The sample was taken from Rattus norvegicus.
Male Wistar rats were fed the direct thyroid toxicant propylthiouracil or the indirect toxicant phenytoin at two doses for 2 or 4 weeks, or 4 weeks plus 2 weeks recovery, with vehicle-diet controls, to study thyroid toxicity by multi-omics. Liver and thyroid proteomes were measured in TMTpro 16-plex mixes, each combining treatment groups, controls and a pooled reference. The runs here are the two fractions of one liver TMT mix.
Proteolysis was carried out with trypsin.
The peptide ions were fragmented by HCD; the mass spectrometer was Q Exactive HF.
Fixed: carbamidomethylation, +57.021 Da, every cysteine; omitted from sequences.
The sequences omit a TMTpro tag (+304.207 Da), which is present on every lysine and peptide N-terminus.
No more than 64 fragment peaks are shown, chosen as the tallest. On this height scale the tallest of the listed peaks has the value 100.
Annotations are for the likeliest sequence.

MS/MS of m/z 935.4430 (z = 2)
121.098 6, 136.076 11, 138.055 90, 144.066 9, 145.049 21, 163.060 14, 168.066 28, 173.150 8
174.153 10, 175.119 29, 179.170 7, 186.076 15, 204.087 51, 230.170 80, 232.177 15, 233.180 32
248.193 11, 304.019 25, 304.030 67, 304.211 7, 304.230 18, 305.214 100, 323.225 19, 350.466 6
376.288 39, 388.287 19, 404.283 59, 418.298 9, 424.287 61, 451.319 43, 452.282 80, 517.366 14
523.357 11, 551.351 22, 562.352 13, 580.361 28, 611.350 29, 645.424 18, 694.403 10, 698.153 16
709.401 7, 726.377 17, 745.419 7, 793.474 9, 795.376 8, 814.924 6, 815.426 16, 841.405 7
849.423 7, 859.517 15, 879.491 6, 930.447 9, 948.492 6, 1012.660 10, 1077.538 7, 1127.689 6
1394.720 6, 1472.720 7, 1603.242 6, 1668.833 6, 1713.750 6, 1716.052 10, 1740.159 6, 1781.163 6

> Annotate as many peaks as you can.
305.214 [whole tag] | 452.282 [b1] | 424.287 [a1] | 451.319 [y1] | 611.350 [y2] | 551.351 [b2] | 726.377 [y3] | 523.357 [a2] | 841.405 [y4]

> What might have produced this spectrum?
FVCSCADDCK
Certainty: 0.99
Other candidates: none close

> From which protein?
Ectonucleotide pyrophosphatase/phosphodiesterase family member 1 (Enpp1, Q924C3), residues 144 to 153; the same sequence is also encoded elsewhere (other genes: 1).

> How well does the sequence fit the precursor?
Against the calculated m/z of 935.4431, the error is -0.1 ppm.

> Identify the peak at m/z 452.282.
The peak at m/z 452.282 is assigned to b1, which represents the first residue (F), charge 1+.

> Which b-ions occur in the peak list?
b1 and b2.